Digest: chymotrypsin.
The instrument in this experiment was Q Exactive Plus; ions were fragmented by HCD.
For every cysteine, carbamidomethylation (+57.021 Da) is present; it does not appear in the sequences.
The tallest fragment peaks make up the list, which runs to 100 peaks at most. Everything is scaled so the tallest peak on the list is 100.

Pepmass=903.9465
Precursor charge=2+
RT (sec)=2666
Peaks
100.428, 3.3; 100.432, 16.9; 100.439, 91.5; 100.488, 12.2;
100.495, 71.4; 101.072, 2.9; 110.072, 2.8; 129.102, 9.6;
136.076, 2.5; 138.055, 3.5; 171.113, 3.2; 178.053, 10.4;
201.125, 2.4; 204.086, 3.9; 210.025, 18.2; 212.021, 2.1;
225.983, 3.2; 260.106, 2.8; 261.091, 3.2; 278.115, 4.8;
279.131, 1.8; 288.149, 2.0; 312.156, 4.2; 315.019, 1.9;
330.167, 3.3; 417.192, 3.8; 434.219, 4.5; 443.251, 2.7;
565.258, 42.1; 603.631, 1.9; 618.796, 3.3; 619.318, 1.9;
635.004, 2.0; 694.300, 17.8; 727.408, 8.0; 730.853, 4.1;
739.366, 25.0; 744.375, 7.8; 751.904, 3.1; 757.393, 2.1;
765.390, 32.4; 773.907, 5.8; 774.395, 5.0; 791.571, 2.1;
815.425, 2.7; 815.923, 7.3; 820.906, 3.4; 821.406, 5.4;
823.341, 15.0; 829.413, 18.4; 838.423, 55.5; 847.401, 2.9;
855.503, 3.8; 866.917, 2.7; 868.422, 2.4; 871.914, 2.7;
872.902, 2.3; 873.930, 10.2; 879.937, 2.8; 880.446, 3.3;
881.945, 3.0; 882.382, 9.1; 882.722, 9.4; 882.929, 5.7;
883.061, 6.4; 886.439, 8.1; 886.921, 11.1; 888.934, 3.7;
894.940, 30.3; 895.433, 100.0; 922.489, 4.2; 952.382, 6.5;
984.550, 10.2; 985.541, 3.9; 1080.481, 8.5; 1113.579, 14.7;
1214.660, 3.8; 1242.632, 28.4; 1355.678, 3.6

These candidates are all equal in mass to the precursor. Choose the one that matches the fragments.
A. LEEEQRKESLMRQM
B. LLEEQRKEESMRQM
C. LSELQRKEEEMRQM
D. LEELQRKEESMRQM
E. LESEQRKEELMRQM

LSELQRKEEEMRQM, labeled C. b and y ions matched to peaks: 7 for A, 7 for B, 20 for C, 7 for D and 9 for E.

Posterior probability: 99%
Interpreted peaks: 101.072 is Imm-Q, 201.125 is b2, 260.106 is y2-H2O, 261.091 is y2-NH3, 278.115 is y2, 288.149 is int MR, 312.156 is b3-H2O, 330.167 is b3, 417.192 is y3-NH3, 434.219 is y3, 443.251 is b4, 565.258 is y4, 618.796 is y9(2+), 694.300 is y5, 727.408 is b6, 730.853 is y11-NH3(2+), 739.366 is y11(2+), 765.390 is b12(2+), 820.906 is b13-NH3(2+), 821.406 is b13-NH3(2+) 13C, 823.341 is y6, 829.413 is b13(2+), 847.401 is y13(2+), 855.503 is b7, 894.940 is p-H2O(2+), 895.433 is p-NH3(2+), 952.382 is y7, 984.550 is b8, 1080.481 is y8, 1113.579 is b9, 1242.632 is b10, 1355.678 is b11-H2O